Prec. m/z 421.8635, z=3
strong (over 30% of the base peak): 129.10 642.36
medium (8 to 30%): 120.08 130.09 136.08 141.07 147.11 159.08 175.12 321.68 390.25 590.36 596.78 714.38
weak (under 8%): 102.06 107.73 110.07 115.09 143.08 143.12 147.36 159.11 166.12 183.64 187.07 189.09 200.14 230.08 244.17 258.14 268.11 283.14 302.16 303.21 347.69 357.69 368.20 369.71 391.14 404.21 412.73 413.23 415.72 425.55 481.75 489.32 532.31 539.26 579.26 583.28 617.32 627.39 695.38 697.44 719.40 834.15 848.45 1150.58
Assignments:
mz,ion
175.12,y1
303.21,y2
390.25,y3
489.32,y4
590.36,y5
719.40,y6
848.45,y7
481.75,y8 2+
539.26,y9 2+
596.78,y10 2+
187.07,b2
415.72,y7-H2O 2+
159.08,a2
102.06,imm(E)
Best candidate: ADDNEETVSKR
Match confidence: secure, 99%
Mods: none
Elemental formula: C49H82N16O23
Calculated mass: 1262.5739 Da
Precursor mass error: -4.1 ppm
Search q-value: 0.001
Neutral mass: 1262.569 Da

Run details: Digestion protease: trypsin.